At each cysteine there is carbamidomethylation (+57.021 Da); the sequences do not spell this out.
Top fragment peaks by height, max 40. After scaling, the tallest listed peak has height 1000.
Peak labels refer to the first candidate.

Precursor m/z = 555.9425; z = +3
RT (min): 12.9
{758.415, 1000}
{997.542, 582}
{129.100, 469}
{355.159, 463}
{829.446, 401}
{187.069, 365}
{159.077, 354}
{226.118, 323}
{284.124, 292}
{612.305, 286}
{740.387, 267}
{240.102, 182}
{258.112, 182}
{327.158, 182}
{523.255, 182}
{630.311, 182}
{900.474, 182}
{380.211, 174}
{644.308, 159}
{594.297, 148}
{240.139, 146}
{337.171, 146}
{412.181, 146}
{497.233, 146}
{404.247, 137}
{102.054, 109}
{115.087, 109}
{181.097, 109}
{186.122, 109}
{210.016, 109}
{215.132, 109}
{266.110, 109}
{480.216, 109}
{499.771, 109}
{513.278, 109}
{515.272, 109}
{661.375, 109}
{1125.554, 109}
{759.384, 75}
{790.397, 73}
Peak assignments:
- 404.247: y3 +EKK
- 758.415: y6 +PQE
- 829.446: y7 +A
- 900.474: y8 +A
- 997.542: y9 +P
- 740.387: y15^2
- 187.069: b2 +GE
- 258.112: b3 +A
- 412.181: b5 +GP
- 240.102: b3-H2O
- 159.077: a2
- 226.118: internal PQ
- 284.124: internal GPE
- 523.255: internal PEGAPA
- 612.305: internal PQEEK
- 102.054: E immonium
Match: GEAGPEGAPAAPQEEKK
Certainty: 99%
Other possibilities: -
Elemental formula: C70H112N20O27; Precursor error: +3.1 ppm; From protein: Hypoxia up-regulated protein 1 (HYOU1, G1SLD5); Taxon: Oryctolagus cuniculus; Observed mass: 1664.806 Da; Residues whose order the peaks leave open: G1-E2, G4-P5, E6-A8, P12-E14, E15-K17

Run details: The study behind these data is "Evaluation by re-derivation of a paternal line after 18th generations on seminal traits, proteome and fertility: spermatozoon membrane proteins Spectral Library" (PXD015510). organism=Oryctolagus cuniculus cuniculus. Pooled sperm membrane protein extracts resolved by 1D SDS-PAGE, 5 gel slices in-gel trypsin digested; nanoLC C18 30-min gradient on TripleTOF 5600, data-dependent acquisition for SWATH spectral library. Digested with trypsin. Instrument = TripleTOF 5600.